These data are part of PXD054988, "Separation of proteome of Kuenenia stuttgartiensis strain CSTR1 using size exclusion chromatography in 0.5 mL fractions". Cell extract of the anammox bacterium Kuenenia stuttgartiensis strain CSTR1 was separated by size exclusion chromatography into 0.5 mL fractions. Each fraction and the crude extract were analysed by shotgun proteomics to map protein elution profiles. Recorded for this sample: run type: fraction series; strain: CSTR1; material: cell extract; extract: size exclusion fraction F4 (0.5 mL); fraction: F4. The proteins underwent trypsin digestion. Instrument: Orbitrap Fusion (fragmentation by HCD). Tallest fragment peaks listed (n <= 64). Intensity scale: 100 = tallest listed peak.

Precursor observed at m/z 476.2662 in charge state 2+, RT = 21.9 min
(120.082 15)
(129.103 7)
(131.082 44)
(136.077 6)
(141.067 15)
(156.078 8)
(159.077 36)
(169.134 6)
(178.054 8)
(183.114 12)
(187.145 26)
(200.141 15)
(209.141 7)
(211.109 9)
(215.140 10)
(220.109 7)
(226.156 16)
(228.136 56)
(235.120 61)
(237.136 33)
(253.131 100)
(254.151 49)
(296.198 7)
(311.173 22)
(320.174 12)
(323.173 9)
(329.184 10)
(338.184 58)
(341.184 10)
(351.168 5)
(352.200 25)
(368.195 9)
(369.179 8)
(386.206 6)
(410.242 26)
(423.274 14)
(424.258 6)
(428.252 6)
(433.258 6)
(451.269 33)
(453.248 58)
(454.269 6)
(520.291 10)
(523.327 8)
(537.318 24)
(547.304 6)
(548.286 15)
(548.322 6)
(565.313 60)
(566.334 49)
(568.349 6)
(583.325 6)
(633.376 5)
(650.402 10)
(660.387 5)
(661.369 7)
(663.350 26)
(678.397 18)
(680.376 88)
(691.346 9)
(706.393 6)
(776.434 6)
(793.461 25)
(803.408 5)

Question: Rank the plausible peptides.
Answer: GTLNLTVHP
Match probability: 0.99

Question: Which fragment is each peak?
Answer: 253.13 y2; 352.20 y3; 453.25 y4; 566.33 y5; 680.38 y6; 793.46 y7; 159.08 b2; 386.21 b4; 235.12 y2-H2O; 548.32 y5-H2O; 663.35 y6-NH3; 776.43 y7-NH3; 141.07 b2-H2O; 254.15 b3-H2O; 368.20 b4-H2O; 369.18 b4-NH3; 131.08 a2; 187.15 internal-TL-CO; 200.14 internal-LN-CO; 209.14 internal-VH-CO; 215.14 internal-TL; 228.14 internal-LN; 237.14 internal-VH; 311.17 internal-TLN-H2O; 320.17 internal-TVH-H2O; 329.18 internal-TLN; 338.18 internal-TVH; 428.25 internal-NLTV; 451.27 internal-LTVH